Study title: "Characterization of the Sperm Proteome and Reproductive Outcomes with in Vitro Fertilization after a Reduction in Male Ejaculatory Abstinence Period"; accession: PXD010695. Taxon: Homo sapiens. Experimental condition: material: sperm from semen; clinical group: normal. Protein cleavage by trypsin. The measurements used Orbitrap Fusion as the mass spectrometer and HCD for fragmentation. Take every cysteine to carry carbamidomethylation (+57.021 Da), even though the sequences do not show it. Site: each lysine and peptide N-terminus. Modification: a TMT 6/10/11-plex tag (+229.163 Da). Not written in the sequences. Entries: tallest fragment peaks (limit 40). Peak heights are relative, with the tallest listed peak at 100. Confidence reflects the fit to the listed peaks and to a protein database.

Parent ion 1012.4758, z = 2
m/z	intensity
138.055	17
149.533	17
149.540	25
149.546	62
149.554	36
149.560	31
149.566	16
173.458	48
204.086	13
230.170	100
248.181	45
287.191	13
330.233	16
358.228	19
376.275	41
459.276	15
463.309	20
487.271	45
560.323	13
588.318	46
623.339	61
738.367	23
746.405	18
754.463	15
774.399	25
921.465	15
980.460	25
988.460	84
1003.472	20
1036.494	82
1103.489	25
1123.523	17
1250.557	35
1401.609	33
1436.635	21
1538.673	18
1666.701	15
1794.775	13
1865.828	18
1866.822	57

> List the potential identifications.
1. GAETWFDSYDCSK (confidence 0.99)

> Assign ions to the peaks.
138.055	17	?
149.533	17	?
149.540	25	?
149.546	62	?
149.554	36	?
149.560	31	?
149.566	16	?
173.458	48	?
204.086	13	?
230.170	100	tag ion
248.181	45	?
287.191	13	b1+
330.233	16	a2+
358.228	19	b2+
376.275	41	y1+
459.276	15	a3+
463.309	20	y2+
487.271	45	b3+
560.323	13	a4+
588.318	46	b4+
623.339	61	y3+
738.367	23	y4+
746.405	18	a5+
754.463	15	?
774.399	25	b5+
921.465	15	b6+
980.460	25	?
988.460	84	y6+
1003.472	20	precursor-H2O++
1036.494	82	b7+
1103.489	25	y7+
1123.523	17	b8+
1250.557	35	y8+
1401.609	33	b10+
1436.635	21	y9+
1538.673	18	?
1666.701	15	?
1794.775	13	?
1865.828	18	?
1866.822	57	?

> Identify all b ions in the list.
b1, b2, b3, b4, b5, b6, b7, b8 and b10.

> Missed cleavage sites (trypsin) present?
No, none.

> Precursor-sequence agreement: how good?
That is an error of -1.4 ppm, since the calculated m/z is 1012.4772.

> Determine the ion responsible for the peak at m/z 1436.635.
At m/z 1436.635 the ion is y9+, which denotes the last 9 residues (WFDSYDCSK), charge 1+.